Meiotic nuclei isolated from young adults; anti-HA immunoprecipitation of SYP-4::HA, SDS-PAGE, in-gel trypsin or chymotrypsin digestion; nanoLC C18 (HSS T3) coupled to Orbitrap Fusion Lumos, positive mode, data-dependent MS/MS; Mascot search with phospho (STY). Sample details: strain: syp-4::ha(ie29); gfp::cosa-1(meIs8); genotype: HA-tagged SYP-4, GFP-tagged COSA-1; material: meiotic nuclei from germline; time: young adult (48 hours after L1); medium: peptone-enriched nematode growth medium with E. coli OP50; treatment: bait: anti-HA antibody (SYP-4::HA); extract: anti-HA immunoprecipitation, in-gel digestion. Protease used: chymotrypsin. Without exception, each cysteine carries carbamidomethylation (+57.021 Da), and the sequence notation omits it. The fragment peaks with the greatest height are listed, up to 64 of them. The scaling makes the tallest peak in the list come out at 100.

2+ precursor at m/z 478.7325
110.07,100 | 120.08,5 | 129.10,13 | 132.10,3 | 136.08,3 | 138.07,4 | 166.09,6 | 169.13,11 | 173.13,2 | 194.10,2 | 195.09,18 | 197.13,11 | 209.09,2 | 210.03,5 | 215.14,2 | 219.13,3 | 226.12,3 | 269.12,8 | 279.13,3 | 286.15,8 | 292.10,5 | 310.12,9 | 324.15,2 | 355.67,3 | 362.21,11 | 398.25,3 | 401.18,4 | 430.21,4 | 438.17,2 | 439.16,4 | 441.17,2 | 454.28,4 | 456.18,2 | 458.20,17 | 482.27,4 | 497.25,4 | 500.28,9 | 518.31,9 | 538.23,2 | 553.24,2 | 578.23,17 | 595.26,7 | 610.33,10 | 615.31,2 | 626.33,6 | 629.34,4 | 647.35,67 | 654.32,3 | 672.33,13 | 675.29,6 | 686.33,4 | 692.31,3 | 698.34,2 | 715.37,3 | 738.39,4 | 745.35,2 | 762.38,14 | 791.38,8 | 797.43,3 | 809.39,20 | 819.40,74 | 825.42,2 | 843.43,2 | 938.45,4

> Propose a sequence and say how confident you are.
- HGDERPVF (99%)

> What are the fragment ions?
110.07 -> immonium H, 819.40 -> y7, 647.35 -> y5, 195.09 -> b2, 458.20 -> internal GDER, 578.23 -> b5-NH3, 762.38 -> y6, 169.13 -> internal PV-CO, 362.21 -> y3, 197.13 -> internal PV, 518.31 -> y4, 310.12 -> b3, 286.15 -> internal ER, 791.38 -> b7, 595.26 -> b5, 166.09 -> y1, 675.29 -> b6-NH3, 292.10 -> b3-H2O, 120.08 -> immonium F, 482.27 -> internal ERPV, 629.34 -> y5-H2O, 439.16 -> b4, 401.18 -> internal DER, 692.31 -> b6, 745.35 -> y6-NH3

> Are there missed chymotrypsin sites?
Zero.

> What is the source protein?
DUF1248 domain-containing protein (CELE_F36D3.16, H9G316), residues 53 to 60 (other genes whose proteins hold it: 1).

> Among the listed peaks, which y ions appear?
y1, y3, y4, y5, y6 and y7.